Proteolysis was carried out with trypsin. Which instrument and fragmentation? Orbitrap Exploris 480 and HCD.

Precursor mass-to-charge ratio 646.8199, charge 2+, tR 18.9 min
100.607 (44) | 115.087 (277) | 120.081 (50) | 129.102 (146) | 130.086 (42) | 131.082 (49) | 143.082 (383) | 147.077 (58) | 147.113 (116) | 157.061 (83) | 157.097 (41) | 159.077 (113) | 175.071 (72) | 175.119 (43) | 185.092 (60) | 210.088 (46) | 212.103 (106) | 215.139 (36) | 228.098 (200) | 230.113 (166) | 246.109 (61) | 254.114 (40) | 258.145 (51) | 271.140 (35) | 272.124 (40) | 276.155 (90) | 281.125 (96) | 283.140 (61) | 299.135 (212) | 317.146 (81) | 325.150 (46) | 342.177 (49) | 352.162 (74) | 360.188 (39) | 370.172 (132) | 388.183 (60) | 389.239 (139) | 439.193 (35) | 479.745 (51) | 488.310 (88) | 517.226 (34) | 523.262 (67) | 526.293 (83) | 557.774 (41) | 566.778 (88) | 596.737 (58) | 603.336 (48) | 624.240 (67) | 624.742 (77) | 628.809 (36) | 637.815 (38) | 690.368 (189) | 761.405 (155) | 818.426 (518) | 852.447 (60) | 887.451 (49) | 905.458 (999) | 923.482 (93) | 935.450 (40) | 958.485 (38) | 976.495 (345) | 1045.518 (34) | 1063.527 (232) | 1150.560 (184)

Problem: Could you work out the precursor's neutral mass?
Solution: Neutral mass = 2 × (m/z − 1.00728) = 1291.625 Da.

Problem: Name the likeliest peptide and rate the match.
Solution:
#1 AASSASGASDVLEK 0.99

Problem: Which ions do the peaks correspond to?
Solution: {"y(1)+": 147.11, "y(2)+": 276.16, "y(3)+": 389.24, "y(4)+": 488.31, "y(5)+": 603.34, "y(6)+": 690.37, "y(7)+": 761.41, "y(8)+": 818.43, "y(9)+": 905.46, "y(10)+": 976.50, "y(11)+": 1063.53, "y(12)+": 1150.56, "b(2)+": 143.08, "b(3)+": 230.11, "b(4)+": 317.15, "b(5)+": 388.18, "y(1)-H2O+": 129.10, "y(1)-NH3+": 130.09, "y(2)-H2O+": 258.15, "y(9)-H2O+": 887.45, "y(10)-H2O+": 958.49, "y(10)-H2O++": 479.75, "y(11)-H2O+": 1045.52, "y(11)-H2O++": 523.26, "y(12)-H2O++": 566.78, "b(3)-H2O+": 212.10, "b(4)-H2O+": 299.14, "b(5)-H2O+": 370.17, "a(2)+": 115.09, "a(5)+": 360.19, "precursor-H2O++": 637.82, "int. AS-CO": 131.08, "int. SS-CO": 147.08, "int. SS-H2O": 157.06, "int. AS": 159.08, "int. SS": 175.07, "int. ASS-H2O": 228.10, "int. ASS": 246.11}

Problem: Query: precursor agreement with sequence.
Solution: Error in ppm: -0.3 (calculated m/z 646.8201).

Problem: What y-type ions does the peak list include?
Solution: y1, y2, y3, y4, y5, y6, y7, y8, y9, y10, y11 and y12.

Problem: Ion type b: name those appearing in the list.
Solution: b2, b3, b4 and b5.

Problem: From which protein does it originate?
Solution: Anthranilate phosphoribosyltransferase (trpD1, A0AA37C2V9, Streptomyces albidoflavus), residues 127 to 140; it is shared, with other genes numbering 1.